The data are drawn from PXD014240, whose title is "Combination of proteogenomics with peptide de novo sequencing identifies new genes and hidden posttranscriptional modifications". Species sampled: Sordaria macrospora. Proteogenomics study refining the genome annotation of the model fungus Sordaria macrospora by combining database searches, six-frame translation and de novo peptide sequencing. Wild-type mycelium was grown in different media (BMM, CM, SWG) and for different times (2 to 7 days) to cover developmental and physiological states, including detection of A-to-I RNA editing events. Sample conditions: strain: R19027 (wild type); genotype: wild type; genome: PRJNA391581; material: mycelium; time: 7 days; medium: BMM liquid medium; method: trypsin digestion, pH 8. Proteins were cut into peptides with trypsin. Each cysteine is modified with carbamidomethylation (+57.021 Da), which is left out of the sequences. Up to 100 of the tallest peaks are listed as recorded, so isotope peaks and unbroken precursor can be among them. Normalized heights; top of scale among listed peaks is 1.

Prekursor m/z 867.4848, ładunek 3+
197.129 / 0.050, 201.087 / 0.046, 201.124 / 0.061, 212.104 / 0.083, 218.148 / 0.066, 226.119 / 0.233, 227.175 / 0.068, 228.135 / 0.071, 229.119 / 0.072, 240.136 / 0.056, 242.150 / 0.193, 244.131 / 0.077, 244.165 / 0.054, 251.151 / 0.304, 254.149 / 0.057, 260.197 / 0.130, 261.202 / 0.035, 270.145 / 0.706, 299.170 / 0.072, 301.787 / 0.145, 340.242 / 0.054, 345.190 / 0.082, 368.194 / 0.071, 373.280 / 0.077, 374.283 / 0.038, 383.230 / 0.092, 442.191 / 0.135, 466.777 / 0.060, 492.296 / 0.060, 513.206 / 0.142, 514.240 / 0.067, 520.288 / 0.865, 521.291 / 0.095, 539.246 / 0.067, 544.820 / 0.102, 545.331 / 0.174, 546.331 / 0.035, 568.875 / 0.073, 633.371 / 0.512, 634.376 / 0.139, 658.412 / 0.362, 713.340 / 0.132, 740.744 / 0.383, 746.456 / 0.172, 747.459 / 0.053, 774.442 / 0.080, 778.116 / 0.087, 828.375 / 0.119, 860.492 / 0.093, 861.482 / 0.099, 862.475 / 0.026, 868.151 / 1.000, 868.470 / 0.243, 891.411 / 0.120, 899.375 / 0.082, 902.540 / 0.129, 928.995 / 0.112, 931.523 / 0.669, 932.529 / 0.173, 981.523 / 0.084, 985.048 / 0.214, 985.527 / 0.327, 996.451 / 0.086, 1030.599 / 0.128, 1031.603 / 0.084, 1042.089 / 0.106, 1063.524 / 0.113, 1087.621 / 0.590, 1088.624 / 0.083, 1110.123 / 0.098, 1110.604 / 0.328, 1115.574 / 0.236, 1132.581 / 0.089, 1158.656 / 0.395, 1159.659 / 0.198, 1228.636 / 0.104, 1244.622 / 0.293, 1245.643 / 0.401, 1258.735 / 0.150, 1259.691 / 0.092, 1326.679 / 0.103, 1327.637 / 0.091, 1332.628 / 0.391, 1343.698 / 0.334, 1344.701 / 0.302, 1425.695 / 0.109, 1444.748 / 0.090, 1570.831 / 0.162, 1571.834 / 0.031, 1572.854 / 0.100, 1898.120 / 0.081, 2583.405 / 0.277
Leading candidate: (+27.99)-QIIHLINAVGAVVNNDKDIGDLLK 0.90
PTMs: formylation on the N-terminus
Formula: C115H194N32O36
Calculated monoisotopic mass: 2599.4334 Da
Mass error: -0.3 ppm
Intensity explained: 51%
Protein's organism: Sordaria macrospora
Assigned peaks:
260.197 → y2+
373.280 → y3+
545.331 → y5+
658.412 → y6+
1244.622 → y11+
1343.698 → y12+
1570.831 → y15+
270.145 → b2+
383.230 → b3+
520.288 → b4+
633.371 → b5+
746.456 → b6+
860.492 → b7+
931.523 → b8+
1030.599 → b9+
1087.621 → b10+
1158.656 → b11+
1326.679 → y12-NH3+
242.150 → a2+
861.482 → precursor-H2O+++
201.124 → DI-CO internal
227.175 → II internal
228.135 → IN internal
229.119 → DI internal
244.131 → DK internal
251.151 → IH internal
299.170 → INA internal
261.202 → y2+ M+1
374.283 → y3+ M+1
521.291 → b4+ M+1
546.331 → y5+ M+1
634.376 → b5+ M+1
747.459 → b6+ M+1
932.529 → b8+ M+1
1031.603 → b9+ M+1
1088.624 → b10+ M+1
1159.659 → b11+ M+1
1344.701 → y12+ M+1
1571.834 → y15+ M+1